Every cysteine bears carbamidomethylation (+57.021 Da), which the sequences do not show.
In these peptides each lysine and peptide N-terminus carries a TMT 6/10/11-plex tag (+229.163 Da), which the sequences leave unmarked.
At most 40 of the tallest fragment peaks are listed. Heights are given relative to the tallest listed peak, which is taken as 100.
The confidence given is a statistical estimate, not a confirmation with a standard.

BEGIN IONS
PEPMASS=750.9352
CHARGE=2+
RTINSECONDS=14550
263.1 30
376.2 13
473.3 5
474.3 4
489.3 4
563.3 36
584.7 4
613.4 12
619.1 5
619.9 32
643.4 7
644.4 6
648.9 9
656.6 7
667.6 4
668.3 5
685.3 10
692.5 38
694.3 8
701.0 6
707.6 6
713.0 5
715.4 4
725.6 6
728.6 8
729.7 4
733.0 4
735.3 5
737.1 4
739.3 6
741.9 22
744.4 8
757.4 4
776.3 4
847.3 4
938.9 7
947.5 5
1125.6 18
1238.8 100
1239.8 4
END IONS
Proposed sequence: unknown

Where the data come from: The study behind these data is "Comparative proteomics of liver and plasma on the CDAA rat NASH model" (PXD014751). Source species: Rattus norvegicus. The sample: strain: Han Wistar (RjHan:WI); time: 12 weeks on diet; diet: CDAA and CSAA animals mixed in one TMT plex. Proteins were cut into peptides with trypsin. Run on Orbitrap Fusion Lumos, fragmented with CID. Fragment masses are of low resolution, good to about 0.5 m/z.